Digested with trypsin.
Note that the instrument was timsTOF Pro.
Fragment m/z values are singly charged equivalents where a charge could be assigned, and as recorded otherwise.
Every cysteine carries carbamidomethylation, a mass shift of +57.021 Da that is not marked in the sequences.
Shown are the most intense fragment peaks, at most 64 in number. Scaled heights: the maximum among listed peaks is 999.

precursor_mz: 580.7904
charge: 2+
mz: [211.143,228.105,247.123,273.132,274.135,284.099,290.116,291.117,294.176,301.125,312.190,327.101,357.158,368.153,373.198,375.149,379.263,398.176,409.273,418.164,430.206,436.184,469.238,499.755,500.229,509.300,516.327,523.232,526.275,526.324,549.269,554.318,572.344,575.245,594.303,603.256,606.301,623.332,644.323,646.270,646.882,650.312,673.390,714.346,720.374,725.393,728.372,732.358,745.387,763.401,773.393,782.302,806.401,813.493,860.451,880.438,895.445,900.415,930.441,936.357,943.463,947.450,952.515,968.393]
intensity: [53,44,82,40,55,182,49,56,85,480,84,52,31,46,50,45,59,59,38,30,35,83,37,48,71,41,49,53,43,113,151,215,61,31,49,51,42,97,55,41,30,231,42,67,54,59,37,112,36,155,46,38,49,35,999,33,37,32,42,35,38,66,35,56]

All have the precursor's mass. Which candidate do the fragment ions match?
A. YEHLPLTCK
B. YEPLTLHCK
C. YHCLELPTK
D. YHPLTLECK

Option D. The matched b and y ions number 0 for A, 0 for B, 3 for C and 8 for D.

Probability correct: 99%
Peaks accounted for:
* 860.45 = y7
* 301.13 = b2
* 650.31 = y5
* 554.32 = int(PLTLE)
* 763.40 = y6
* 549.27 = y4
* 312.19 = int(PLT)
* 436.18 = y3
* 714.35 = int(PLTLEC)
* 398.18 = b3
* 725.39 = b6
* 211.14 = int(PL)
* 373.20 = y6-H2O 2+
* 594.30 = b5-H2O
* 290.12 = y2-NH3
* 273.13 = a2
* 745.39 = y6-H2O
* 418.16 = y3-H2O